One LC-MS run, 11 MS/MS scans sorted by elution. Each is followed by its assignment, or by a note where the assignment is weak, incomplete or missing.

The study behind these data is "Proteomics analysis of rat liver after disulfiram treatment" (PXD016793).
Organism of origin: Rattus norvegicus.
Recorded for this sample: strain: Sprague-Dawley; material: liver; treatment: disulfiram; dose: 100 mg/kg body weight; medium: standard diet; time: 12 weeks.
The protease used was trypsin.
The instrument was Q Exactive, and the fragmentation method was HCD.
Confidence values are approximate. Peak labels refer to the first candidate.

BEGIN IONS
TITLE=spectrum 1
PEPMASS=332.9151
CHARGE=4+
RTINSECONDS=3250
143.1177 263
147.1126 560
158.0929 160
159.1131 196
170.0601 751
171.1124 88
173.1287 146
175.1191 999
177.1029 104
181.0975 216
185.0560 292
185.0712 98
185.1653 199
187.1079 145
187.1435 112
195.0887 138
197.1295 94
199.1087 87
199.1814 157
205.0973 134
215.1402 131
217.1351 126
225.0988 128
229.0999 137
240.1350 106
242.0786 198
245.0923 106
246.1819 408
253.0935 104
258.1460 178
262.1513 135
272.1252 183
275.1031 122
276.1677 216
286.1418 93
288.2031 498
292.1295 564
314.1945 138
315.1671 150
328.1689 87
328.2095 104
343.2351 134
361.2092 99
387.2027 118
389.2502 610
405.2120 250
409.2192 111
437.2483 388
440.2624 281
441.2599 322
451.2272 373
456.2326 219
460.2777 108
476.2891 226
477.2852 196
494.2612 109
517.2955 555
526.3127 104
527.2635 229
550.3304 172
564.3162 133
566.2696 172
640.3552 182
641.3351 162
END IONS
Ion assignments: no assignments
Candidate peptides: no reliable match

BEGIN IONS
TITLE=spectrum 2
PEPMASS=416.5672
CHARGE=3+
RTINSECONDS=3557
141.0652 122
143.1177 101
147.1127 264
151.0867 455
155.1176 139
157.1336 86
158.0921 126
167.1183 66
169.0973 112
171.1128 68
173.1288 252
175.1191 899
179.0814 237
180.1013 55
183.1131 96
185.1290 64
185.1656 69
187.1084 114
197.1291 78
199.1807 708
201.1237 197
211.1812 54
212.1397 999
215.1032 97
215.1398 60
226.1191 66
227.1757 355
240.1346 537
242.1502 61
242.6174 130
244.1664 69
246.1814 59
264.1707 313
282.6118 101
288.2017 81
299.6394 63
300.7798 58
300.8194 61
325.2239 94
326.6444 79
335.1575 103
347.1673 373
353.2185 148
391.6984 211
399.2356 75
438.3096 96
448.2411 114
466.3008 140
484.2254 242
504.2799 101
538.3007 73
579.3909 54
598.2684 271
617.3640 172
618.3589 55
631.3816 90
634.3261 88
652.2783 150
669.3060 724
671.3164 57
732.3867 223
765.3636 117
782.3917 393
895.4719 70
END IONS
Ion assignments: 175.1191: y1 +R, 347.1673: y3 +GD, 484.2254: y4 +H, 242.6174: y4^2, 598.2684: y5 +N, 299.6394: y5^2, 669.3060: y6 +A, 335.1575: y6^2, 782.3917: y7 +I, 391.6984: y7^2, 895.4719: y8 +I, 448.2411: y8^2, 141.0652: b2 +GT[Dehydrated], 240.1346: b3 +V, 353.2185: b4 +I, 466.3008: b5 +I, 579.3909: b6 +I, 158.0921: y1-17, 652.2783: y6-17, 326.6444: y6-17^2, 765.3636: y7-17, 212.1397: a3, 325.2239: a4, 438.3096: a5, 155.1176: internal T[Dehydrated]V-28, 157.1336: internal IA-28, 183.1131: internal T[Dehydrated]V, 185.1290: internal IA, 199.1807: internal II-28, 227.1757: internal II
Candidate peptides:
1. GT[Dehydrated]VIIIANHGDR - 80%

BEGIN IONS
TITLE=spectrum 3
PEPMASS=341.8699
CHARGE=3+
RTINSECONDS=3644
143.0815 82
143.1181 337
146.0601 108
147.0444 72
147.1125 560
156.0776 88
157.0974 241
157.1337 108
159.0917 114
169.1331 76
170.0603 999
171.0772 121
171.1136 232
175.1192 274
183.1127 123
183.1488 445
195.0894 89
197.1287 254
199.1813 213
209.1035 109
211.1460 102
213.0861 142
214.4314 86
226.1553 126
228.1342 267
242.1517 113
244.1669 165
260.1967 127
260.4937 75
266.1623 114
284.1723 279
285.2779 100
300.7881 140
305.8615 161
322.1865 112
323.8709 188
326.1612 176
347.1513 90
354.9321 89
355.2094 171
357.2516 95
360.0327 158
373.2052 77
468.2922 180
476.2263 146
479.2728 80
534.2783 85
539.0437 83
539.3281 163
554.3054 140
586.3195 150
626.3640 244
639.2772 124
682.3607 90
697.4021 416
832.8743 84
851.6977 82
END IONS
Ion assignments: 147.1125: y1 +K, 284.1723: y2 +H, 355.2094: y3 +A, 468.2922: y4 +L, 539.3281: y5 +A, 626.3640: y6 +S, 697.4021: y7 +A, 171.1136: b2 +VA, 228.1342: b3 +G, 266.1623: y2-18, 143.1181: a2, 322.1865: internal LAH
Candidate peptides:
1. VAGVASALAHK - 99%

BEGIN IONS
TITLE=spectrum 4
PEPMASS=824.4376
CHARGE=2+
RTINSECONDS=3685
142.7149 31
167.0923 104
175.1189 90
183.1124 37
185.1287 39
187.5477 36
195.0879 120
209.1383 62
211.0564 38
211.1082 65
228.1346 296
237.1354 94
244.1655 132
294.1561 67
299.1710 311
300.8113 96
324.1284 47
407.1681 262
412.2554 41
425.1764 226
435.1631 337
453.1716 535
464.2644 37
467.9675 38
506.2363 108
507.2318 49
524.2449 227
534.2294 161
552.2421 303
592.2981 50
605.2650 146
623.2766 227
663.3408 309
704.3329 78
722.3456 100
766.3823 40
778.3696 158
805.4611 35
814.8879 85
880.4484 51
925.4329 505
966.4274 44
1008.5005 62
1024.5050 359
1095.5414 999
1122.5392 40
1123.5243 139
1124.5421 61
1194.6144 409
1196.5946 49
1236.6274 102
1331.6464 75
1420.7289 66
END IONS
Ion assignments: no assignments
Candidate peptides: unknown

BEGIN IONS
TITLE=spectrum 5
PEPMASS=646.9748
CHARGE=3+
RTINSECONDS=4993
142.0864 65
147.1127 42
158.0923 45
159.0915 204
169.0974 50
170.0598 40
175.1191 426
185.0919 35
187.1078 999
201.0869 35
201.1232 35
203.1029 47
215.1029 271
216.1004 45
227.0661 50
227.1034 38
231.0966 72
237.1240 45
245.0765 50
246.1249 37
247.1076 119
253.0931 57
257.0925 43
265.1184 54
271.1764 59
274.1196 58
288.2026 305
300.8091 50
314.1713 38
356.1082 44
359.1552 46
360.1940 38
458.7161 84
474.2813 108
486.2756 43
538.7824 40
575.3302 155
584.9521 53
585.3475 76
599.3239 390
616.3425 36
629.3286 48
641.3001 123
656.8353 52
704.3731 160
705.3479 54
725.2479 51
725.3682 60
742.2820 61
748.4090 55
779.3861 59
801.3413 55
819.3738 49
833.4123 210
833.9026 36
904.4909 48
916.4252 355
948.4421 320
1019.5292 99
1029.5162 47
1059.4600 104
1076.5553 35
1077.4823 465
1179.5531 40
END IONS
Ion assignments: 175.1191: y1 +R, 486.2756: y8^2, 599.3239: y10^2 +PE, 656.8353: y11^2 +D, 725.3682: y12^2 +H, 833.4123: y14^2 +TD, 584.9521: y15^3 +S, 274.1196: b2 +WS, 742.2820: b6, 158.0923: y1-17, 246.1249: a2, 641.3001: precursor-17^3, 314.1713: internal ALE, 159.0915: W immonium
Candidate peptides:
1. WSTDHDPEMVRPALER - 90%

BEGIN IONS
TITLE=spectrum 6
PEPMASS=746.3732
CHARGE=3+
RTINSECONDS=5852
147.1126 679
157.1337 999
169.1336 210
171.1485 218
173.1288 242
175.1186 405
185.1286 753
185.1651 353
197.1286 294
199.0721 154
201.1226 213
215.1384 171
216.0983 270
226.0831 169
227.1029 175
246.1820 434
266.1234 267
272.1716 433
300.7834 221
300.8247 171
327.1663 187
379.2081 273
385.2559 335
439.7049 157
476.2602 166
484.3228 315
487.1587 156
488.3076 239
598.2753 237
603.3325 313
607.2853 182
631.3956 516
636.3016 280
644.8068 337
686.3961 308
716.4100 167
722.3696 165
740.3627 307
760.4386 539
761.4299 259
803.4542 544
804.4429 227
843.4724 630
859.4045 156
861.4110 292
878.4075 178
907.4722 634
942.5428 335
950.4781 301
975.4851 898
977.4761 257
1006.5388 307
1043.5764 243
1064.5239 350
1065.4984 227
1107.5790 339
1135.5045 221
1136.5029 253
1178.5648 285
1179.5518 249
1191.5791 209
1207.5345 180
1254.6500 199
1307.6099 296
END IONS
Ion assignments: 175.1186: y1 +R, 272.1716: y2 +P, 385.2559: y3 +L, 484.3228: y4 +V, 631.3956: y5 +F, 760.4386: y6 +E, 907.4722: y7 +M[Oxidation], 1006.5388: y8 +V, 1107.5790: y9 +T, 1254.6500: y10 +F, 216.0983: b2 +QS, 843.4724: y7-64, 942.5428: y8-64, 199.0721: b2-17, 878.4075: b8-17, 439.7049: b8-17^2, 607.2853: b11-17^2, 740.3627: precursor-17^3
Candidate peptides:
1. QSGVKEEHSFTVM[Oxidation]EFVLPR with an M+1 precursor - 90%

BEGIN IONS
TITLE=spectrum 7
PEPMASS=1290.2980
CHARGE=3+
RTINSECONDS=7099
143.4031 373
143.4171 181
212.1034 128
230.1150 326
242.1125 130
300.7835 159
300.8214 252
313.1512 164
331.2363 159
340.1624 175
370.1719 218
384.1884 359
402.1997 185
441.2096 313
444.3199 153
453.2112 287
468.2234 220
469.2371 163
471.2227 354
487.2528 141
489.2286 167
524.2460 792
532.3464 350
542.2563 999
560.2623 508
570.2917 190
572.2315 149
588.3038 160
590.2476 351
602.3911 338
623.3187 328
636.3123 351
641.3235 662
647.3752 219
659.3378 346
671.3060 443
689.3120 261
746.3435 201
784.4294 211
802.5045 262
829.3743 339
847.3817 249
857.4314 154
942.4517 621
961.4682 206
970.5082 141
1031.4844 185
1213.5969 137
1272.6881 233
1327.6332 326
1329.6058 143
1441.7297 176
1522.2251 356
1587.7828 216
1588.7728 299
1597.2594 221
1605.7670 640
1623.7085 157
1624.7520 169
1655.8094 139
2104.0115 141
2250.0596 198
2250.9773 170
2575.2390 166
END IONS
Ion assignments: 532.3464: y5, 647.3752: y6 +D, 784.4294: y7 +H, 970.5082: y8 +W, 1213.5969: y10 +NE, 1327.6332: y11 +N, 1587.7828: y13 +FI, 2250.0596: y18, 2575.2390: y21 +PEV, 1605.7670: y27^2, 230.1150: b3 +SAA, 402.1997: b5 +AT, 489.2286: b6 +S, 560.2623: b7 +A, 659.3378: b8 +V, 1597.2594: y27-17^2, 212.1034: b3-18, 384.1884: b5-18, 471.2227: b6-18, 542.2563: b7-18, 641.3235: b8-18, 340.1624: internal PNQ, 636.3123: internal PAPNQQ, 1588.7728: y13 isotope
Candidate peptides:
1. SAAATSAVPAPNQQPEVFC[Carbamidomethyl]NQIFINNEWHDAVSKK - 90%

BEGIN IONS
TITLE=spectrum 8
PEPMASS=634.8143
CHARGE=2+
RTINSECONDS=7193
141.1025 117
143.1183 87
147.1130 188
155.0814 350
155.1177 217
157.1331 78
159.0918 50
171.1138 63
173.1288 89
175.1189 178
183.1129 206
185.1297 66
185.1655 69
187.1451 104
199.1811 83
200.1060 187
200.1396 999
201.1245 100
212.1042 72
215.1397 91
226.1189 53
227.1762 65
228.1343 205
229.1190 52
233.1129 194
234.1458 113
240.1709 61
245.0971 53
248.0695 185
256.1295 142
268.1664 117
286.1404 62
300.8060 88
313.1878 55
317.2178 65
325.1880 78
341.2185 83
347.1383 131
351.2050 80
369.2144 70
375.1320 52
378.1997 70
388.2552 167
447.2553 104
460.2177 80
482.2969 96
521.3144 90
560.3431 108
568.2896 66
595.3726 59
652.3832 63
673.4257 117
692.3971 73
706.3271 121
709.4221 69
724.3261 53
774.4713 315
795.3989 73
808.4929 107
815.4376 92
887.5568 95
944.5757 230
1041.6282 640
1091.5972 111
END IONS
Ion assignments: 233.1129: y2 +VD, 248.0695: b2 +SC[Carbamidomethyl], 347.1383: b3 +V, 460.2177: b4 +I, 724.3261: b6 +TY, 706.3271: b6-18
Candidate peptides:
1. SC[Carbamidomethyl]VITYLAQVD - 75%

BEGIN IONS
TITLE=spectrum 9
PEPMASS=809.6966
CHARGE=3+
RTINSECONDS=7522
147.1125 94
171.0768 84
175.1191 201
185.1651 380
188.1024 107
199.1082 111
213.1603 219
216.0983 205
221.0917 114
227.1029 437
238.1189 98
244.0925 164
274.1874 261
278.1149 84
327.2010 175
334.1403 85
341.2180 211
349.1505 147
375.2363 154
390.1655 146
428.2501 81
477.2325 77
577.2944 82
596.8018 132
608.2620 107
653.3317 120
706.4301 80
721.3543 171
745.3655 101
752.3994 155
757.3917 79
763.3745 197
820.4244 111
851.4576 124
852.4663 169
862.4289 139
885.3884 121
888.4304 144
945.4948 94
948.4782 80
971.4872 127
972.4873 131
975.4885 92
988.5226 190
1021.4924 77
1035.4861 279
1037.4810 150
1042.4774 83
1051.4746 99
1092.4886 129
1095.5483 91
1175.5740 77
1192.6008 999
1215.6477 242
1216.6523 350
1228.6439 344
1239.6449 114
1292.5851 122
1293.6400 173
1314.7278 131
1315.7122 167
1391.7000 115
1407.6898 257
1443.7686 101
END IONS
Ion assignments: 175.1191: y1 +R, 274.1874: y2 +V, 577.2944: y5 +TSD, 763.3745: y6 +W, 885.3884: y15^2, 1092.4886: y19^2, 244.0925: b2 +DQ, 745.3655: y6-18, 216.0983: a2
Candidate peptides:
1. DQTEAIPC[Carbamidomethyl]VVGDEEVWTSDVR, carrying a sodium ion in place of a proton (+21.982 Da) at an undetermined site - 40%

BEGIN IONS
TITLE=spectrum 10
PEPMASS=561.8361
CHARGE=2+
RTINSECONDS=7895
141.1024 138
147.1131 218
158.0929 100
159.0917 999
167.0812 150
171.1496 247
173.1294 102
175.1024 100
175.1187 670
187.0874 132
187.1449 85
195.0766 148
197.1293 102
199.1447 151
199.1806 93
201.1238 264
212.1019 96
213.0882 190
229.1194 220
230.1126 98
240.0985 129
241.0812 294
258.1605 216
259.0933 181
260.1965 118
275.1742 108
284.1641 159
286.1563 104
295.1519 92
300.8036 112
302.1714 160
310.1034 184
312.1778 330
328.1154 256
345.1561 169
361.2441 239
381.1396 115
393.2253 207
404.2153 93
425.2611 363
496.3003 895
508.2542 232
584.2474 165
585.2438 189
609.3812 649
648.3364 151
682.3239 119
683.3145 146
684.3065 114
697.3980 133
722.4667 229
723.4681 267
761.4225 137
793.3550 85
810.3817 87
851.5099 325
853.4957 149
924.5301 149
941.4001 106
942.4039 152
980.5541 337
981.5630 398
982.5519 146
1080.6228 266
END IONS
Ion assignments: 175.1187: y1 +R, 312.1778: y2 +H, 425.2611: y3 +L, 609.3812: y5 +AI, 722.4667: y6 +I, 851.5099: y7 +E, 697.3980: b6, 158.0929: y1-17, 295.1519: y2-17, 723.4681: y6 isotope
Candidate peptides:
1. NREIAILHR with an M+1 precursor - 90%

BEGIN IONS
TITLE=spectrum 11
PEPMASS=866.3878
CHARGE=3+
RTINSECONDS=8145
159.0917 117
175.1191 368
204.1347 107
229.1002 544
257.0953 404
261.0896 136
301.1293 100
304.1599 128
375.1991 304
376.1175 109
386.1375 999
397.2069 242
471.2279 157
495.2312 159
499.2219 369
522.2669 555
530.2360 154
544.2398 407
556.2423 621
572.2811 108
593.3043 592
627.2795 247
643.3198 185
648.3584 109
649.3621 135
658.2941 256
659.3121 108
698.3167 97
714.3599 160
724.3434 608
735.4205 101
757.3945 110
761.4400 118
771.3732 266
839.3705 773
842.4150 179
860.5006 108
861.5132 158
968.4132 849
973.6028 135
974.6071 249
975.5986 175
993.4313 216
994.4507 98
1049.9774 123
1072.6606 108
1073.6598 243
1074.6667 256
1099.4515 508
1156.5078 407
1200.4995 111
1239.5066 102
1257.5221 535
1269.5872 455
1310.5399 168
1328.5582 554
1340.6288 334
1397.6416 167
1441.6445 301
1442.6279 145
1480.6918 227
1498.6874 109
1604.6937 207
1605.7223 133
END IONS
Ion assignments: 175.1191: y1 +R, 304.1599: y2 +E, 375.1991: y3 +A, 522.2669: y4 +F, 593.3043: y5 +A, 724.3434: y6 +M, 839.3705: y7 +D, 968.4132: y8 +E, 1099.4515: y9 +M, 1200.4995: y10 +T, 1257.5221: y11 +G, 1328.5582: y12 +A, 1441.6445: y13 +I, 1604.6937: y14 +Y, 1049.9774: y20^2, 257.0953: b2 +C[Pyro-carbamidomethyl]L, 386.1375: b3 +E, 499.2219: b4 +L, 556.2423: b5 +G, 627.2795: b6 +A, 698.3167: b7 +A, 1156.5078: b11, 1269.5872: b12 +I, 1340.6288: b13 +A, 1397.6416: b14 +G, 1498.6874: b15 +T, 1239.5066: y11-18, 1310.5399: y12-18, 1480.6918: b15-18, 229.1002: a2, 471.2279: a4, 261.0896: internal ME, 301.1293: internal HY, 376.1175: internal MED
Candidate peptides:
1. C[Pyro-carbamidomethyl]LELGAASAHYIAGTMEDMAFAER - 75%